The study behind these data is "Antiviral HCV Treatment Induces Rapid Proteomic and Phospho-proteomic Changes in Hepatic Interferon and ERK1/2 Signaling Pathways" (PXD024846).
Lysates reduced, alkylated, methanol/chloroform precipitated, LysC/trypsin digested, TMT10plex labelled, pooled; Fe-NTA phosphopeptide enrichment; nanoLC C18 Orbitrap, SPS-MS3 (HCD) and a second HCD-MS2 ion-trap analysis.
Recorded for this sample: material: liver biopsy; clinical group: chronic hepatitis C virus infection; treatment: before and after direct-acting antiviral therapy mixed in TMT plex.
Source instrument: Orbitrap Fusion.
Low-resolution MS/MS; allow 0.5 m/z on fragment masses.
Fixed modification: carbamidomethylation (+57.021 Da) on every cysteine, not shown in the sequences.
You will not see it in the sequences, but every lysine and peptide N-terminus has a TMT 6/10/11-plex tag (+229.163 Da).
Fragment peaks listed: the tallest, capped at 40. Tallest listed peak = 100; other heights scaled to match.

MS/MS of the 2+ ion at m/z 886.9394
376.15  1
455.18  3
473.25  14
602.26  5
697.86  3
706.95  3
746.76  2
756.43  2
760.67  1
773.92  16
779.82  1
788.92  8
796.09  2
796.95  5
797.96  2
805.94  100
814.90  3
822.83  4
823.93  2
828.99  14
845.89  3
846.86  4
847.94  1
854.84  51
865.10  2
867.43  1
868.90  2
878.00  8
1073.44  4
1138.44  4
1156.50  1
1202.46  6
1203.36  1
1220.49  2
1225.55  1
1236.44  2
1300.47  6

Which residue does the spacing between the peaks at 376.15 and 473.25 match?
The gap equals 97.10 and corresponds to proline (P), which has a residue mass of 97.05.

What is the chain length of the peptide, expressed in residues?
11 amino acid residues.

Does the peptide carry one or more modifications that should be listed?
Yes, namely phosphorylation on S3, oxidation on M4 and oxidation on M7.

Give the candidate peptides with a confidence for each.
GVS[+79.9663]M[+15.9949]PNM[+15.9949]LEPK [99%]

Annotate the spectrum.
376.15 = y1; 473.25 = y2; 878.00 = precursor-H2O^2; 1220.49 = y8; 1300.47 = b9

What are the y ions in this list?
y1, y2 and y8.